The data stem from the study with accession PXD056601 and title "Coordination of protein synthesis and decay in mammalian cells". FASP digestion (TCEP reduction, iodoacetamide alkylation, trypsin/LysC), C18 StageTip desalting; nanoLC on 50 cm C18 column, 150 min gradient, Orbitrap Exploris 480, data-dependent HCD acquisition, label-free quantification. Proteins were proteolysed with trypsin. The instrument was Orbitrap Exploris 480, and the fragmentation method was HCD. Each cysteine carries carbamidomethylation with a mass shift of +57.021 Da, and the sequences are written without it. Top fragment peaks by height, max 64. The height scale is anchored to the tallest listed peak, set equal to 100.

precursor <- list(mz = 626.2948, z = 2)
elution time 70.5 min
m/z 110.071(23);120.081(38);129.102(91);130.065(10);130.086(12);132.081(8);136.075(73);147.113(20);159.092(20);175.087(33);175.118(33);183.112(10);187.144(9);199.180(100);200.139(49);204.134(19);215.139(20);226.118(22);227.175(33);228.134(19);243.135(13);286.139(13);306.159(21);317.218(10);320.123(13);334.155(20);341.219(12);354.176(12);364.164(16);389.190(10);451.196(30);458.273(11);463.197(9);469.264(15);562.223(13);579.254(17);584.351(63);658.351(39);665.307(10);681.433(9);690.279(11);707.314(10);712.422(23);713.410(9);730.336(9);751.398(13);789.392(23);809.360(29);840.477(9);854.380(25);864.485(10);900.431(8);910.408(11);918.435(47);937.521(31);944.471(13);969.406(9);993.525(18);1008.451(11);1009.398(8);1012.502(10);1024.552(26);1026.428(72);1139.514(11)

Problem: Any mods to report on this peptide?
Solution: No modifications to list.

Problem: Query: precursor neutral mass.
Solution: Multiplying (m/z − 1.00728) by 2 gives a neutral mass of 1250.575 Da.

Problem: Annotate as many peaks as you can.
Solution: [(120.081, "imm F"), (159.092, "imm W"), (175.118, "y1"), (306.159, "a2"), (334.155, "b2"), (463.197, "b3"), (658.351, "y5"), (789.392, "y6"), (900.431, "y7-H2O"), (918.435, "y7")]

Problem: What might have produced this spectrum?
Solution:
- FWEMPEKER, 0.98
Apparently also in the isolation window: LLGDFQQSCGK (2+, m/z 626.80): y1 147.113, y2 204.134, b2 227.175, y3 364.164, y4 451.196, y5 579.254, y6 707.314, y7 854.380, y8 969.406, y9 1026.428, y10 1139.514